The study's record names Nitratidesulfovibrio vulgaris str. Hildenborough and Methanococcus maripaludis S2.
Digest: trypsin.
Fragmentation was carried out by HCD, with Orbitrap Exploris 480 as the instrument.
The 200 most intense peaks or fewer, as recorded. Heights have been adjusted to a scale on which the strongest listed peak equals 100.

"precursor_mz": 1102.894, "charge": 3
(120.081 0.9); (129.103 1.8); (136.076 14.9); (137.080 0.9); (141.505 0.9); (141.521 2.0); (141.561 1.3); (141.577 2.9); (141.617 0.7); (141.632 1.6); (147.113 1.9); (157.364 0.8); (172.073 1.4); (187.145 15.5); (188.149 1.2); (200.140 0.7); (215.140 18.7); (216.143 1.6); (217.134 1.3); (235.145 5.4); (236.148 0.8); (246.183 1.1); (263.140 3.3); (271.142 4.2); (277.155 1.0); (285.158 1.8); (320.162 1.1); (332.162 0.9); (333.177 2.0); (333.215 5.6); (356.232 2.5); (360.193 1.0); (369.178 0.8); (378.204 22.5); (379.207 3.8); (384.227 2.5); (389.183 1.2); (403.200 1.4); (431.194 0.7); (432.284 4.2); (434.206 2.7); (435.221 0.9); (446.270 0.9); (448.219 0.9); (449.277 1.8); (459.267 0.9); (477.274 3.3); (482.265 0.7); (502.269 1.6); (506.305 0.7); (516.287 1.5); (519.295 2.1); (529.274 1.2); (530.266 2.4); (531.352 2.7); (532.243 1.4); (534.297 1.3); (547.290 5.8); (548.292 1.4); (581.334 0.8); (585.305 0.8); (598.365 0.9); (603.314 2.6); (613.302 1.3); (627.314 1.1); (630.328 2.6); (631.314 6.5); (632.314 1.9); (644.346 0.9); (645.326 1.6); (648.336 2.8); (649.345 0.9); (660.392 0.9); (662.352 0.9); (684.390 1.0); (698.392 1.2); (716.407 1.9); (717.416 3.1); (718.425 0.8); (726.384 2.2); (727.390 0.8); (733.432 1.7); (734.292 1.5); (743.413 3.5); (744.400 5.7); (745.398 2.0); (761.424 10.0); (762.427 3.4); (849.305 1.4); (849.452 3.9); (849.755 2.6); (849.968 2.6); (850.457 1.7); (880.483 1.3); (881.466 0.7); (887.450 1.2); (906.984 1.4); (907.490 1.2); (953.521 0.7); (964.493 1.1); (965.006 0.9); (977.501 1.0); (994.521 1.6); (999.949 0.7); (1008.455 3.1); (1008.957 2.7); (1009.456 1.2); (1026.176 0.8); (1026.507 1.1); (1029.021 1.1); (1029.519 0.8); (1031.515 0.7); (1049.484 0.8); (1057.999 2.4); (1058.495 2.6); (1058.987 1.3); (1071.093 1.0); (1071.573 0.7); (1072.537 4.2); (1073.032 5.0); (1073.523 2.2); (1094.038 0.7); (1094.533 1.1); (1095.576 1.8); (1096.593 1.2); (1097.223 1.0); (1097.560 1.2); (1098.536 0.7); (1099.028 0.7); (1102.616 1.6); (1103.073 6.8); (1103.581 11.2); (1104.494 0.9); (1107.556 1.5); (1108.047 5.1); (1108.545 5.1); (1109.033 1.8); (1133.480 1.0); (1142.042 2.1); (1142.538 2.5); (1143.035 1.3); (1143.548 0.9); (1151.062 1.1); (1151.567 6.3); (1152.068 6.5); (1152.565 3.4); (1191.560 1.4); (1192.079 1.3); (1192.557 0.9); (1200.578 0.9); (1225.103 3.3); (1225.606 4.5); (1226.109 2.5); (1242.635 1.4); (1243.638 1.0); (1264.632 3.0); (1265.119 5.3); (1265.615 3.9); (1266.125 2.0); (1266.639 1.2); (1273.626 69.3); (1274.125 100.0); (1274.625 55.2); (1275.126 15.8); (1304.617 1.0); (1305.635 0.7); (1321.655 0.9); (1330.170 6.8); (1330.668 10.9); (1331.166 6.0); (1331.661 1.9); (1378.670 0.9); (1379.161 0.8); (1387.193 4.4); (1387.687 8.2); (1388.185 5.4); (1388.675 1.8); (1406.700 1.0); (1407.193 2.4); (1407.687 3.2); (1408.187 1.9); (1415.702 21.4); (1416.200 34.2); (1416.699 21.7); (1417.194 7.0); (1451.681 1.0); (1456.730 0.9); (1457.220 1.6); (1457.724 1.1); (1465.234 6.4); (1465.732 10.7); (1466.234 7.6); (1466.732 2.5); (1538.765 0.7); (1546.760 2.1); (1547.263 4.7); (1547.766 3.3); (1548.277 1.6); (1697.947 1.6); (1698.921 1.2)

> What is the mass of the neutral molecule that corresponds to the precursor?
It is 3305.660 Da, since (m/z − 1.00728) × 3 gives that value.

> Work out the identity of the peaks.
Imm-F: 120.081
y1-H2O: 129.103
Imm-Y: 136.076
Imm-Y isotope: 137.080
y1: 147.113
int GN: 172.073
a2: 187.145
a2 isotope: 188.149
b2: 215.140
b2 isotope: 216.143
int YV-CO: 235.145
int YV-CO isotope: 236.148
y2: 246.183
int YV: 263.140
int VGN: 271.142
int LY: 277.155
int GNL: 285.158
int YVG: 320.162
int PFS: 332.162
y3: 333.215
b3-H2O: 360.193
b3: 378.204
b3 isotope: 379.207
int VGNL: 384.227
int PFSA: 403.200
y4: 432.284
int YVGN: 434.206
a4: 449.277
b4-H2O: 459.267
b4: 477.274
b5-H2O: 516.287
y5: 531.352
b5: 534.297
y11-NH3++: 613.302
b6-H2O: 630.328
b6-NH3: 631.314
b6-NH3 isotope: 632.314
b6: 648.336
b6 isotope: 649.345
y6: 660.392
y7: 717.416
y7 isotope: 718.425
a7: 733.432
b7-H2O: 743.413
b7-NH3: 744.400
b7-NH3 isotope: 745.398
b7: 761.424
b7 isotope: 762.427
y8: 880.483
y16++: 906.984
y16++ isotope: 907.490
y17++: 964.493
y9-NH3: 977.501
y9: 994.521
y18++: 1029.021
y18++ isotope: 1029.519
y28+++: 1031.515
y19++: 1072.537
y19++ isotope: 1073.032
y10: 1095.576
p-NH3+++: 1097.223
p-NH3+++ isotope: 1097.560
y20++: 1108.047
y20++ isotope: 1108.545
y21++: 1151.567
y21++ isotope: 1152.068
y21++ 2nd isotope: 1152.565
y22++: 1225.103
y22++ isotope: 1225.606
y22++ 2nd isotope: 1226.109
y11: 1242.635
y11 isotope: 1243.638
y23-H2O++: 1264.632
y23-NH3++: 1265.119
y23-NH3++ isotope: 1265.615
y23-NH3++ 2nd isotope: 1266.125
y23++: 1273.626
y23++ isotope: 1274.125
y23++ 2nd isotope: 1274.625
y23++ 3rd isotope: 1275.126
y24-NH3++: 1321.655
y24++: 1330.170
y24++ isotope: 1330.668
y24++ 2nd isotope: 1331.166
y24++ 3rd isotope: 1331.661
y25-NH3++: 1378.670
y25-NH3++ isotope: 1379.161
y25++: 1387.193
y25++ isotope: 1387.687
y25++ 2nd isotope: 1388.185
y25++ 3rd isotope: 1388.675
y26-H2O++: 1406.700
y26-NH3++: 1407.193
y26-NH3++ isotope: 1407.687
y26-NH3++ 2nd isotope: 1408.187
y26++: 1415.702
y26++ isotope: 1416.200
y26++ 2nd isotope: 1416.699
y26++ 3rd isotope: 1417.194
y27-NH3++: 1456.730
y27-NH3++ isotope: 1457.220
y27-NH3++ 2nd isotope: 1457.724
y27++: 1465.234
y27++ isotope: 1465.732
y27++ 2nd isotope: 1466.234
y27++ 3rd isotope: 1466.732
y28++: 1546.760
y28++ isotope: 1547.263
y28++ 2nd isotope: 1547.766
y28++ 3rd isotope: 1548.277
y15: 1697.947

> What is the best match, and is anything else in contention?
TLYVGNLPFSASEDDVRSLFTNYGEVVSVK (confidence 0.99)